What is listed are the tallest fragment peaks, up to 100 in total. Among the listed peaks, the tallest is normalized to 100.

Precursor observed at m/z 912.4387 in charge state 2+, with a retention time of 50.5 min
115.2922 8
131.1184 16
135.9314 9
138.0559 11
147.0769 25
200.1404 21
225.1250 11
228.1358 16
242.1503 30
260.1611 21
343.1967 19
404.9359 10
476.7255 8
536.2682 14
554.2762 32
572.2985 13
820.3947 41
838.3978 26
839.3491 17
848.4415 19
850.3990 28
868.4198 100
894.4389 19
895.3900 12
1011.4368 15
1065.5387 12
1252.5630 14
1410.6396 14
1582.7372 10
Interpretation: LQTATDESYKDPTNIQ - probable
Chemical formula: C77H122N20O31; Calculated monoisotopic mass: 1822.8585 Da; Share of listed intensity explained: 29%; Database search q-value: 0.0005; Protein match: Spectrin alpha chain, non-erythrocytic 1 (sptan1, A0A8M9PQF2); Protein positions: 1574-1589; Protein's organism: Danio rerio; Peptide ends: one end was not made by the enzyme
Explained peaks: b2 = 242.1503; y1 = 147.0769; y2 = 260.1611; b3 = 343.1967; y12 = 1410.6396; b11 = 1252.5630; y5 = 572.2985; y9 = 1065.5387; b2-NH3 = 225.1250; y14 = 1582.7372

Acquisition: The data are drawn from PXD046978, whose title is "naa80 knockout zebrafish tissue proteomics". The sample was taken from Danio rerio. Sample conditions: material: gut; genotype: wild type. enzyme=trypsin. Instrument: Orbitrap Exploris 480; fragmentation: HCD.